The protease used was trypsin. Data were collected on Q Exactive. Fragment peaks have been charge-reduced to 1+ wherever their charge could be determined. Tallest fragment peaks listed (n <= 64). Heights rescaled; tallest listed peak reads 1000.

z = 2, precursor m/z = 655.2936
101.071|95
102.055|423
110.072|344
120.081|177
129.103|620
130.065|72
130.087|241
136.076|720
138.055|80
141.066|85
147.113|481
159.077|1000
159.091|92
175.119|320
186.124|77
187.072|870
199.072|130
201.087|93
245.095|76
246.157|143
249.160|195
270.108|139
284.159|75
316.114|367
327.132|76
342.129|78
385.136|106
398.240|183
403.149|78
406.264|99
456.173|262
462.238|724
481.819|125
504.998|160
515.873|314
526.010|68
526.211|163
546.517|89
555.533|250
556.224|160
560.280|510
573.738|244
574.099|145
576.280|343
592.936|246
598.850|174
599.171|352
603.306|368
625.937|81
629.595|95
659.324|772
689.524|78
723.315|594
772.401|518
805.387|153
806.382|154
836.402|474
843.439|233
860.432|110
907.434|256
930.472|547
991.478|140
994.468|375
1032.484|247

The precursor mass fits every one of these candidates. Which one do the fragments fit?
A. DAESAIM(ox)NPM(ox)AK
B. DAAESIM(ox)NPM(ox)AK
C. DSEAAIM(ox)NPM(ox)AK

The peptide is DAESAIM(ox)NPM(ox)AK (A).

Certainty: 99%
Assigned peaks:
147.113 y1
462.238 y4
576.280 y5
723.315 y6
836.402 y7
907.434 y8
994.468 y9
187.072 b2
316.114 b3
403.149 b4
129.103 y1-H2O
130.087 y1-NH3
398.240 y4-CH4SO
772.401 y7-CH4SO
843.439 y8-CH4SO
930.472 y9-CH4SO
385.136 b4-H2O
456.173 b5-H2O
159.077 a2
102.055 E immonium